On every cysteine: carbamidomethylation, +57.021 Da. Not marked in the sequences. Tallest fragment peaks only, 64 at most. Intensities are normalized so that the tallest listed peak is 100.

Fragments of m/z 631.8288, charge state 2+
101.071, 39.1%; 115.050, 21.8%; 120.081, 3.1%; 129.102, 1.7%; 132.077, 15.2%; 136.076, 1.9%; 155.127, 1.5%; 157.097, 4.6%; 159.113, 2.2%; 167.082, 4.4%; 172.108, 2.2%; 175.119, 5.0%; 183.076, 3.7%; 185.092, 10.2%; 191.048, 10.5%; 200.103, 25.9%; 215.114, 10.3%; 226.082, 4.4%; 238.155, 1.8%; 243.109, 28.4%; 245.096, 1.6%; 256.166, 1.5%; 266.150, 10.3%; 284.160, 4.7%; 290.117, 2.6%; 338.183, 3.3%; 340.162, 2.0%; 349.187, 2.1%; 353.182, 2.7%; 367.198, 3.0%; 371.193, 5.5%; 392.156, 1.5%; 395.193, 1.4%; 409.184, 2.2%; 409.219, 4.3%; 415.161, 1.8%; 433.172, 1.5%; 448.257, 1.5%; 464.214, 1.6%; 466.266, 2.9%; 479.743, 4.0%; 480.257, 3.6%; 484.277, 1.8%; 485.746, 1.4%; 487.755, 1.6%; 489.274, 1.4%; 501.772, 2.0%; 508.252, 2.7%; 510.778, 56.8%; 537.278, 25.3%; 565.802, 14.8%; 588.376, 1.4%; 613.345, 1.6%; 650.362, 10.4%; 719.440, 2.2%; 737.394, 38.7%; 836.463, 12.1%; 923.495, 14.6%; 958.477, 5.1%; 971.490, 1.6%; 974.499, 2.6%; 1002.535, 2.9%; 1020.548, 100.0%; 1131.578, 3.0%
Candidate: [+43.0058]-AQPSVSLGAAYR, almost certain, 99%
Elemental formula: C54H87N17O18 | Calculated monoisotopic mass: 1261.6415 Da | Precursor mass error: +1.2 ppm | Share of listed intensity explained: 84% | Species: Homo sapiens | Neutral mass: 1261.643 Da
Assigned peaks: 101.071: imm Q, 115.050: b(1), 136.076: imm Y, 157.097: int. PS-CO, 167.082: int. PS-H2O, 175.119: y(1), 185.092: int. PS, 200.103: int. GAA, 215.114: a(2), 226.082: b(2)-NH3, 243.109: b(2), 266.150: int. PSV-H2O, 284.160: int. PSV, 338.183: y(2), 340.162: b(3), 371.193: int. PSVS, 409.184: b(4)-H2O, 409.219: y(3), 480.257: y(4), 484.277: int. PSVSL, 501.772: y(10)-H2O^2, 508.252: b(5)-H2O, 510.778: y(10)^2, 537.278: y(5), 565.802: y(11)-H2O^2, 650.362: y(6), 737.394: y(7), 836.463: y(8), 923.495: y(9), 1002.535: y(10)-H2O, 1020.548: y(10), 1131.578: y(11)-NH3

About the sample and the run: The sample analysed here came from Homo sapiens. Sample details: material: cells; strain: 143B.TK- and its rho0 derivative (mixed); method: SILAC labelling, Q Exactive; silac mix: rho0 cells versus parental 143B.TK- cells. The digestion used trypsin. Fragmentation | HCD.